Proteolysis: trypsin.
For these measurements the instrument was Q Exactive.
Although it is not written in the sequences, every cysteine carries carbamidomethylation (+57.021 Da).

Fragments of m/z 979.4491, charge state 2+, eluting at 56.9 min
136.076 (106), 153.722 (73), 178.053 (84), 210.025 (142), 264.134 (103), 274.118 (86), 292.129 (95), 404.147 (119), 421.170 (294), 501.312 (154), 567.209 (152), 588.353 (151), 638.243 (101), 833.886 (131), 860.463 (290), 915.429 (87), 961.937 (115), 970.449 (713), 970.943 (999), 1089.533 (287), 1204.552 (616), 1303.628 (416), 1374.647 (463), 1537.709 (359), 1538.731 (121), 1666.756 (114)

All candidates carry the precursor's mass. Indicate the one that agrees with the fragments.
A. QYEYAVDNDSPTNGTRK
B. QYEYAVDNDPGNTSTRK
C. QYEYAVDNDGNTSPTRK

Final answer: C, QYEYAVDNDGNTSPTRK.

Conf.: firm
Fragment annotation: 136.076 imm. Y | 264.134 a2 | 274.118 b2-18 | 292.129 b2 | 404.147 b3-17 | 421.170 b3 | 501.312 y4 | 567.209 b4-17 | 588.353 y5 | 638.243 b5-17 | 833.886 y15(2+) | 860.463 y8 | 915.429 y16(2+) | 970.449 prec-18(2+) | 970.943 prec-17(2+) | 1089.533 y10 | 1204.552 y11 | 1303.628 y12 | 1374.647 y13 | 1537.709 y14 | 1666.756 y15